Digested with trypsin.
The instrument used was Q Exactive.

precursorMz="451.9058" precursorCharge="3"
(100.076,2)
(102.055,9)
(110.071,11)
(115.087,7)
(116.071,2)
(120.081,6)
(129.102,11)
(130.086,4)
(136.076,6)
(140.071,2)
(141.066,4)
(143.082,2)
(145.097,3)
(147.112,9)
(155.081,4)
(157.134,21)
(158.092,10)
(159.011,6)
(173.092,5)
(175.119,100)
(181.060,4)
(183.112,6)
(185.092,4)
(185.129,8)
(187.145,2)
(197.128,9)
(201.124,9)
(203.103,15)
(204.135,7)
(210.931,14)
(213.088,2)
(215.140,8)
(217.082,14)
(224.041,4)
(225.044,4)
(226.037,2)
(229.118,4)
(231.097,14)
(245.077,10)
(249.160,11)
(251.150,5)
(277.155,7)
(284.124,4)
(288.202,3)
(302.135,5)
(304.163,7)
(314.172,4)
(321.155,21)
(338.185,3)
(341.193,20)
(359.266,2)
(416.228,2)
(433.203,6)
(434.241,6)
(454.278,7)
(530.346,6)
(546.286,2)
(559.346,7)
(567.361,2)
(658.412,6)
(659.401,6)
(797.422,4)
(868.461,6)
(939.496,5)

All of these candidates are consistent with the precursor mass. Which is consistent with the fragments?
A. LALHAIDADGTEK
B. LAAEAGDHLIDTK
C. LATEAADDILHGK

C, which is LATEAADDILHGK. Match counts for b and y ions: 2 for A, 2 for B and 9 for C.

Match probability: 99%
Peak identities:
immonium E: 102.055
immonium H: 110.071
y1-H2O: 129.102
y1-NH3: 130.086
y1: 147.112
a2: 157.134
b2: 185.129
y2: 204.135
int. ATE-H2O: 284.124
int. ATE: 302.135
y3: 341.193
y4: 454.278
y5: 567.361
y7: 797.422
y8: 868.461
y9: 939.496